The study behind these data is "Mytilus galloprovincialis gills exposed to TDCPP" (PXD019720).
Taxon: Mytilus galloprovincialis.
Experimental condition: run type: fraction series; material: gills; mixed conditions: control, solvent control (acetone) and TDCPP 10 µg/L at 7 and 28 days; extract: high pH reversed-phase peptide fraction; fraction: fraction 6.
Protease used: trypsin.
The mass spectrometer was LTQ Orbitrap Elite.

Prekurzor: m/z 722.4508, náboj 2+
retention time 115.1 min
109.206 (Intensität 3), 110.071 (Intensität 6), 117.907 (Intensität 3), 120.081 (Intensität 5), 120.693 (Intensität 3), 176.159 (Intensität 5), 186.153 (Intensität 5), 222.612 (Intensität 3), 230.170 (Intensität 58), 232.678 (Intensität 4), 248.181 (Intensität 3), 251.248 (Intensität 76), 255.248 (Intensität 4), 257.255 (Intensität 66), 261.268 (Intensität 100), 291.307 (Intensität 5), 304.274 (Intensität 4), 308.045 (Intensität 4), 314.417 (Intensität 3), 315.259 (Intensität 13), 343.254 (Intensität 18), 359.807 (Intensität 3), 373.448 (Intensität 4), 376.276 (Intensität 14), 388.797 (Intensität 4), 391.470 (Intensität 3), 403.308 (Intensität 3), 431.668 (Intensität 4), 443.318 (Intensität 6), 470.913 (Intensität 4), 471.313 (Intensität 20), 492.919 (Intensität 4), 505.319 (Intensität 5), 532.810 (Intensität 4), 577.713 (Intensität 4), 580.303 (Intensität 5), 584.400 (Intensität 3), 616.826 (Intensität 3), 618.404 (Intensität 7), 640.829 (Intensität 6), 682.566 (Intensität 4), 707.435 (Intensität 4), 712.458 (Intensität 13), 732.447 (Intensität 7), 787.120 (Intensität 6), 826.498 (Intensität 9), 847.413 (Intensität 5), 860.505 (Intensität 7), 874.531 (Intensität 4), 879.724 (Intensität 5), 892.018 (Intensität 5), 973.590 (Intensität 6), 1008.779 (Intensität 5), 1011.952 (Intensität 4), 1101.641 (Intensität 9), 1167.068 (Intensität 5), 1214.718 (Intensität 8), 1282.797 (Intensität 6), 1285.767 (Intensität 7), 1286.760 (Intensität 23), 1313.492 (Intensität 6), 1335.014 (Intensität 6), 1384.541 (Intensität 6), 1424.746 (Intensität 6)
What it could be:
1) [+229.1629]-IQIQNIEK[+229.1629] [99%]
Modifications: a TMT 6/10/11-plex tag on the N-terminus and a TMT 6/10/11-plex tag on K8 | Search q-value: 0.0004 | Protein: Protein kinase domain-containing protein (MGAL_10B041998, A0A8B6DPF9) | Protein's organism: Mytilus galloprovincialis | Neutral mass: 1442.887 Da | Order not fixed by the main ion series: none
Fragment ions: 230.170 cleaved tag, 315.259 a1, 343.254 b1, 376.276 y1, 443.318 a2, 471.313 b2, 505.319 y2, 584.400 b3, 618.404 y3, 712.458 b4, 732.447 y4, 826.498 b5, 860.505 y5, 973.590 y6, 1101.641 y7